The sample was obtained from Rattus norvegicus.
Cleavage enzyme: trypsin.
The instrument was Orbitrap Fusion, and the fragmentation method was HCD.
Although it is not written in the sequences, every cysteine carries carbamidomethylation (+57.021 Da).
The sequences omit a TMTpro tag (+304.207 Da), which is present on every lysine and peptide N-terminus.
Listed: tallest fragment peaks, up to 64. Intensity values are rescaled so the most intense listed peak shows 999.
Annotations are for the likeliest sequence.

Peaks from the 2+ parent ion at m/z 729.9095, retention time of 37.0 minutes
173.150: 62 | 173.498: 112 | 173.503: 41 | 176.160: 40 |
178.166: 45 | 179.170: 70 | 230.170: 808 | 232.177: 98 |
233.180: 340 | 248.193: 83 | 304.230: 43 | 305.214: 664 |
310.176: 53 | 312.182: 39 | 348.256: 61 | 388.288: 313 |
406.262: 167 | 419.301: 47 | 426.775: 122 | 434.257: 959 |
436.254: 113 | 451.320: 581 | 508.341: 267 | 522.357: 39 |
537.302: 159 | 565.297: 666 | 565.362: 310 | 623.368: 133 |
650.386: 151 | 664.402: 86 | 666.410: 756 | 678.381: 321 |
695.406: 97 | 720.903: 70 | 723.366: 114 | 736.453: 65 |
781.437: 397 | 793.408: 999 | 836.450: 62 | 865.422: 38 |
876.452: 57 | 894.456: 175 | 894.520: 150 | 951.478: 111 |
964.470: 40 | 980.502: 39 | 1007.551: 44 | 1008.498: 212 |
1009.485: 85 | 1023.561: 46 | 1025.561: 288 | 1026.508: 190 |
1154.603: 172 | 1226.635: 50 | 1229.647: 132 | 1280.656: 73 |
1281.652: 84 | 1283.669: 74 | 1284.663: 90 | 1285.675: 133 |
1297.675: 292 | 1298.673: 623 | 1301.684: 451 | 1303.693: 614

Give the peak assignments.
y1 (451.320), y2 (565.362), y3 (666.410), y4 (781.437), y5 (894.520), y6 (1025.561), b1 (434.257), b2 (565.297), b3 (678.381), b4 (793.408), b5 (894.456), b6 (1008.498), y6-H2O (1007.551), b5-H2O (876.452), a1 (406.262), a2 (537.302), a3 (650.386), a6 (980.502), prec-H2O^2 (720.903), intact tag (305.214)

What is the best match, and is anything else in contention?
EMLDTNK
Confidence: 0.99

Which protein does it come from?
AP-3 complex subunit beta (Ap3b2, A0ABK0LE23), residues 87 to 93; it is shared, with other genes numbering 1.

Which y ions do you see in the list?
y1, y2, y3, y4, y5 and y6.